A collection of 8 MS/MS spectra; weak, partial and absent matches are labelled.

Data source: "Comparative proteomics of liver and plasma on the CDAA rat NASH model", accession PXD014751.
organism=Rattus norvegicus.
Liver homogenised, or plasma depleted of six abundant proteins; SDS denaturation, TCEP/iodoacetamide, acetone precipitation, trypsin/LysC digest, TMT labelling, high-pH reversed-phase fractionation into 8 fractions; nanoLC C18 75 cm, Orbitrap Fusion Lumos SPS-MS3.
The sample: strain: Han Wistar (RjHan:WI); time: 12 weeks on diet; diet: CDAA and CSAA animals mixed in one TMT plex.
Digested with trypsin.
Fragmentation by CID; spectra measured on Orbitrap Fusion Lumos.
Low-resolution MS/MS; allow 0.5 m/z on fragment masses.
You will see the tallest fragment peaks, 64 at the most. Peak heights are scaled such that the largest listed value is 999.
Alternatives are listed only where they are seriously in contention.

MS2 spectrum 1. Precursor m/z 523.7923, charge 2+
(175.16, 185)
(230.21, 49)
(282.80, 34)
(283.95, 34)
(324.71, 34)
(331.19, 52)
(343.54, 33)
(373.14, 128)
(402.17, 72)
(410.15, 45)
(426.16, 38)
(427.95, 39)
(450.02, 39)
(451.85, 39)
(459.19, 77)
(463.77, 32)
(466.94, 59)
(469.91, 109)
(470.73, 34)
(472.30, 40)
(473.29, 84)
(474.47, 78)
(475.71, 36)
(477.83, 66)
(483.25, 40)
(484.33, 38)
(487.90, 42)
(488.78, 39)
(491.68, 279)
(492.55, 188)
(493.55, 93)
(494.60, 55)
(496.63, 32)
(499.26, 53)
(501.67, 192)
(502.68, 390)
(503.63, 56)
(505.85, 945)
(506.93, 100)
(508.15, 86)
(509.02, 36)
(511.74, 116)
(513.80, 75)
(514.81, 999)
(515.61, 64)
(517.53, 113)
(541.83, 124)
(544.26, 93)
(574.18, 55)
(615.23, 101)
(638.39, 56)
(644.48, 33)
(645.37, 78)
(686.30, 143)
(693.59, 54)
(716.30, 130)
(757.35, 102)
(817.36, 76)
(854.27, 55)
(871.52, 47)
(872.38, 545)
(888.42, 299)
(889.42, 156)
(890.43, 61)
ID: [TMT6plex]-TAAAAAADR
Est. probability: 95%
Neutral mass: 1045.570 Da; Order not shown by the fragments: none
Matched peaks: 175.16 is y1, 574.18 is y6, 645.37 is y7, 716.30 is y8, 331.19 is b1, 402.17 is b2, 473.29 is b3, 544.26 is b4, 615.23 is b5, 686.30 is b6, 757.35 is b7, 872.38 is b8, 514.81 is precursor-H2O²⁺

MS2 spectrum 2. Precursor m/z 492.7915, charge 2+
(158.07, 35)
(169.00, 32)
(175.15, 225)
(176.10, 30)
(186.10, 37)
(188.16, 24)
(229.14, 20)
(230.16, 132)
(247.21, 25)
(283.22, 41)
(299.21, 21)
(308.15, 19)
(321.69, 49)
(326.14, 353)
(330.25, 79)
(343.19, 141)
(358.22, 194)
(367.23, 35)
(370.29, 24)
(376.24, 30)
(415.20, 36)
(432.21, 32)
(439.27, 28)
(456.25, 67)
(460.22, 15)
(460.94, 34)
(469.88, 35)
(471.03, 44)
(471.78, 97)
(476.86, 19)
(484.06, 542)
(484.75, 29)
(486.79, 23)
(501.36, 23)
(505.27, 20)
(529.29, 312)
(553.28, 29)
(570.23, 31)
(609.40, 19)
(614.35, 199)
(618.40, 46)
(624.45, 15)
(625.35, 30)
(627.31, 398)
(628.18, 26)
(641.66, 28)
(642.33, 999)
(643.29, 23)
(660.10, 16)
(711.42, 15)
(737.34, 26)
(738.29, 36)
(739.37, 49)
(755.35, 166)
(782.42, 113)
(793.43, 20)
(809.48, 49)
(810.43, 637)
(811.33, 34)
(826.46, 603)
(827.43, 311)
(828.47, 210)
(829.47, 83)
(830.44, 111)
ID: [TMT6plex]-NANLPAR
Est. probability: 85%
Competing matches: none of these 15%
Neutral mass: 983.568 Da; Order not shown by the fragments: N1-A2
Matched peaks: 175.15 is y1, 343.19 is y3, 456.25 is y4, 570.23 is y5, 415.20 is b2, 529.29 is b3, 642.33 is b4, 739.37 is b5, 810.43 is b6, 158.07 is y1-NH3, 326.14 is y3-NH3, 439.27 is y4-NH3, 553.28 is y5-NH3, 625.35 is b4-NH3, 793.43 is b6-NH3, 501.36 is a3, 614.35 is a4, 782.42 is a6, 484.06 is precursor-H2O²⁺, 643.29 is b4 M+1, 811.33 is b6 M+1

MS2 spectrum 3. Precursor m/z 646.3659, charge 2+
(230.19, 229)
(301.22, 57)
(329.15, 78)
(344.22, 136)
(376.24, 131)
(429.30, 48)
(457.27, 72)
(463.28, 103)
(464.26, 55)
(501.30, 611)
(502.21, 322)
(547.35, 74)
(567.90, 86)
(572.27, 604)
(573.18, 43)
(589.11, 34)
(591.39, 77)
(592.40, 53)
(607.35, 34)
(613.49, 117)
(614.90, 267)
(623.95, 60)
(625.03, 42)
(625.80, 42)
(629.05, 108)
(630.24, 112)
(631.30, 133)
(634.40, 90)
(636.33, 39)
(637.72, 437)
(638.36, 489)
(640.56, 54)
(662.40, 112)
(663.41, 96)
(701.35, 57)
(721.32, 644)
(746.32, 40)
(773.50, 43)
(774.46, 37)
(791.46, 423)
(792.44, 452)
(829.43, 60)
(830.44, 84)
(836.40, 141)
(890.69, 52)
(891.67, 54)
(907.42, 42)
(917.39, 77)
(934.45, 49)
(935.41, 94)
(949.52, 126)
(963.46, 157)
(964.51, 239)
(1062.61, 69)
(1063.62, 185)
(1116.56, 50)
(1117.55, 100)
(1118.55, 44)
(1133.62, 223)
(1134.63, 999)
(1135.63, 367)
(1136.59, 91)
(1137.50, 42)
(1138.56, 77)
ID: no reliable match
Neutral mass: 1290.717 Da

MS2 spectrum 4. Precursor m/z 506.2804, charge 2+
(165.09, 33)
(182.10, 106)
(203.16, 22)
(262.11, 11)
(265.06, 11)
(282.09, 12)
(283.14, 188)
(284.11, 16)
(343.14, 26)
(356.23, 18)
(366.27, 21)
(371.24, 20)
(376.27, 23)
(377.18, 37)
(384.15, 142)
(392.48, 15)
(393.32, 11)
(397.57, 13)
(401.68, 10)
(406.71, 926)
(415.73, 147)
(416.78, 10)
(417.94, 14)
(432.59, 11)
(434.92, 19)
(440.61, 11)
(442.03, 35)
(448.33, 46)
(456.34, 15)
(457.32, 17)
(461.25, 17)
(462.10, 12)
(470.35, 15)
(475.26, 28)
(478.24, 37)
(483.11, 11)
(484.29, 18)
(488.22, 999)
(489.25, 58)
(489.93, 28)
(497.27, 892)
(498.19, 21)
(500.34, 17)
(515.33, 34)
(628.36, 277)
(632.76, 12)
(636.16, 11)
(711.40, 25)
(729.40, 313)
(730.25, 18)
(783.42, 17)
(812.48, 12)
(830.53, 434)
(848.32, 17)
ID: no peptide assigned
Neutral mass: 1010.546 Da

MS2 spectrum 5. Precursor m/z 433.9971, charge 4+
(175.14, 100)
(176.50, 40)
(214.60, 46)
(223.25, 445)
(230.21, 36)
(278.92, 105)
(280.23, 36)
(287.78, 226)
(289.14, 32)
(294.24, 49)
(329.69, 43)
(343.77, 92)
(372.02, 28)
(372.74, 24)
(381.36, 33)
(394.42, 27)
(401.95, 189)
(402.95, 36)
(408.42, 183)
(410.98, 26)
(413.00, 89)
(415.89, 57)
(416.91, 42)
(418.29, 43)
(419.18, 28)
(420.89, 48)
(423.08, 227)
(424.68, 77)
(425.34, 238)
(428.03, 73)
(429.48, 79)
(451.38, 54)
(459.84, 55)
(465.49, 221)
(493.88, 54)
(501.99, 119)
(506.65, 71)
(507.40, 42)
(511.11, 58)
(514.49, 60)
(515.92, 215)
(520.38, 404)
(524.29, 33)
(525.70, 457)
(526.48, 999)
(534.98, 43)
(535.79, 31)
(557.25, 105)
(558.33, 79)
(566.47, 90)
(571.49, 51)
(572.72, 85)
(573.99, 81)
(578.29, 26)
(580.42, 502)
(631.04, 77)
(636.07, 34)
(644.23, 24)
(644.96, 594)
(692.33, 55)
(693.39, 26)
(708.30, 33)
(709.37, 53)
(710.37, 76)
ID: none found
Neutral mass: 1731.959 Da

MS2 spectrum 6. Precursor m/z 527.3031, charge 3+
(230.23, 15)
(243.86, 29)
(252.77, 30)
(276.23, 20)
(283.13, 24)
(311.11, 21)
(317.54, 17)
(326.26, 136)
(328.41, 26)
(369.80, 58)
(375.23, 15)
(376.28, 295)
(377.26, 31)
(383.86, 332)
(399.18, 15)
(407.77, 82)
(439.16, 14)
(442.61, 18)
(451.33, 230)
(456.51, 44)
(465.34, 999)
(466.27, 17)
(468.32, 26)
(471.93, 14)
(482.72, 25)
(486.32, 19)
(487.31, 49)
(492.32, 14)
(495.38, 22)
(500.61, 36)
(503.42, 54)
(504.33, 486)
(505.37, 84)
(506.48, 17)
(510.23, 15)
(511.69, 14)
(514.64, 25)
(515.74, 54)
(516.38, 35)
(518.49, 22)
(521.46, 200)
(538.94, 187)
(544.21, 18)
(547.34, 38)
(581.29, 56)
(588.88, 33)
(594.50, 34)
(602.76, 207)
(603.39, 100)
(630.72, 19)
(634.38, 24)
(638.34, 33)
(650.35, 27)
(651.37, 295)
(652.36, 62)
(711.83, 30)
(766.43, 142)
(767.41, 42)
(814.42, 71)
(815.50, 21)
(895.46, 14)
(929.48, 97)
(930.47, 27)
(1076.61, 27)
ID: [TMT6plex]-ILDLEDFEK[TMT6plex]
Est. probability: 55%
Competing matches: none of these 45%
Neutral mass: 1578.887 Da
Matched peaks: 376.28 is y1, 383.86 is y4²⁺, 602.76 is b8²⁺, 487.31 is y2-H2O, 634.38 is y3-H2O, 521.46 is precursor-H2O³⁺, 377.26 is y1 M+1

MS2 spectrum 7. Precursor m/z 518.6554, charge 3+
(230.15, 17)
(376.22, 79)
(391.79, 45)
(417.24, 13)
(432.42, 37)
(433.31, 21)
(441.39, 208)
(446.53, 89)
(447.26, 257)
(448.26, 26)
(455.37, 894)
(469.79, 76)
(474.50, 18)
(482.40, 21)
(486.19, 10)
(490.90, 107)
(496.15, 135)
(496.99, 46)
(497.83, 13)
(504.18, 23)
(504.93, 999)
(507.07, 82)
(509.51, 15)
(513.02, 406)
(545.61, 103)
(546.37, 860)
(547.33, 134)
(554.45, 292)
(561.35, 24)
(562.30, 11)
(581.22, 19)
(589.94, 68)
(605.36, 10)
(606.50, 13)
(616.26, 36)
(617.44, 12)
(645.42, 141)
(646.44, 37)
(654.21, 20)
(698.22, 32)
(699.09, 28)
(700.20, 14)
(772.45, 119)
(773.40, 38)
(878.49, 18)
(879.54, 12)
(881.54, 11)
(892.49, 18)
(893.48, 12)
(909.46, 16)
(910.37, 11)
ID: [TMT6plex]-IFAPNHVVAK[TMT6plex]
Est. probability: 95%
Neutral mass: 1552.944 Da; Order not shown by the fragments: I1-A3, P4-N5
Matched peaks: 376.22 is y1, 447.26 is y2, 546.37 is y3, 645.42 is y4, 391.79 is y5²⁺, 561.35 is b3, 772.45 is b5, 909.46 is b6, 455.37 is b6²⁺, 504.93 is b7²⁺, 554.45 is b8²⁺, 589.94 is b9²⁺, 446.53 is b6-H2O²⁺, 496.15 is b7-H2O²⁺ or b7-NH3²⁺, 545.61 is b8-H2O²⁺ or b8-NH3²⁺, 513.02 is precursor-H2O³⁺, 448.26 is y2 M+1, 547.33 is y3 M+1, 562.30 is b3 M+1, 646.44 is y4 M+1, 773.40 is b5 M+1, 910.37 is b6 M+1

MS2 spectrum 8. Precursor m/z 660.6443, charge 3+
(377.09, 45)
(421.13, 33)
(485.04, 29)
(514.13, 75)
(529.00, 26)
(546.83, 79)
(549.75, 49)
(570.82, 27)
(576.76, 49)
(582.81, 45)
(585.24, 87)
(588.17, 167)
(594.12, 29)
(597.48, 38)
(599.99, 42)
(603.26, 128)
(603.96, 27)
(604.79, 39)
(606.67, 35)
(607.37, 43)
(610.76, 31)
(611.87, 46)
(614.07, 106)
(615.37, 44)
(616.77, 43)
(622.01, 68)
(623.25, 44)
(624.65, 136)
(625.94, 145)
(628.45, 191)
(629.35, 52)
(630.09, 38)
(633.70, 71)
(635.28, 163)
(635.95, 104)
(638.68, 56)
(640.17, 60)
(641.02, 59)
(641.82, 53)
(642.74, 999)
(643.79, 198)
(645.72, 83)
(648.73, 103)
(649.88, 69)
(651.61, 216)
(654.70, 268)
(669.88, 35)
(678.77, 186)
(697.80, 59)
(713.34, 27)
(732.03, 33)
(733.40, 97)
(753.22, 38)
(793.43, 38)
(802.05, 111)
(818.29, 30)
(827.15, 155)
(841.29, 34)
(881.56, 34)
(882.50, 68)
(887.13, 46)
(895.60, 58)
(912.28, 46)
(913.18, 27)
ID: unidentified
Neutral mass: 1978.911 Da